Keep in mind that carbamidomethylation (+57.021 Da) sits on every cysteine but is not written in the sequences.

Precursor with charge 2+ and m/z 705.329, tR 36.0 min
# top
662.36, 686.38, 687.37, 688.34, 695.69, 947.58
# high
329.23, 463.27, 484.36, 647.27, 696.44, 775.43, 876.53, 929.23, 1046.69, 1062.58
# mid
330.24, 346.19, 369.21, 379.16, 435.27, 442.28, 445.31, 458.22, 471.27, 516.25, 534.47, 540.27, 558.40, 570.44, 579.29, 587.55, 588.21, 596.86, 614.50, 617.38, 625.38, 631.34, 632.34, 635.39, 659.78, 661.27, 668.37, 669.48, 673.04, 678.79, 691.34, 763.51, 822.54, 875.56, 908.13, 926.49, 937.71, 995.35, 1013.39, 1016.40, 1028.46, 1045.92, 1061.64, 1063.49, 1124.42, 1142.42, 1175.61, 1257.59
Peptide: FSEVATQYSEDK(+6.02)
Estimated confidence: 99%
Modified residues: a heavy SILAC label on K12
Chemical formula: C55[13C]6H90N14O24
Explained intensity: 36%
Protein match: Peptidyl-prolyl cis-trans isomerase NIMA-interacting 4 (Pin4, Q9CWW6)
Protein positions: 64-75
Observed mass: 1408.643 Da
Stretches of unproven order: F1-S2
Peak labels: 484.36 is y4, 647.27 is y5, 775.43 is y6, 876.53 is y7, 947.58 is y8, 1046.69 is y9, 1175.61 is y10, 588.21 is y10^2, 463.27 is b4, 534.47 is b5, 635.39 is b6, 763.51 is b7, 926.49 is b8, 1013.39 is b9, 1142.42 is b10, 1257.59 is b11, 1028.46 is y9-H2O, 346.19 is b3-H2O, 445.31 is b4-H2O, 516.25 is b5-H2O, 617.38 is b6-H2O, 1124.42 is b10-H2O, 435.27 is a4, 696.44 is parent-H2O^2

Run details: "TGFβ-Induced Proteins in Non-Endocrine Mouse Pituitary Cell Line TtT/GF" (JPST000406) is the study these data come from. Sampled organism(s): Mus musculus. The sample: strain: TtT/GF; material: cultured cells; silac mix: vehicle (light) and TGFβ (heavy); fraction: fraction 2. Proteins were subjected to digestion with trypsin. Instrument: LTQ Orbitrap. The fragment scans are low resolution (about ±0.5 m/z).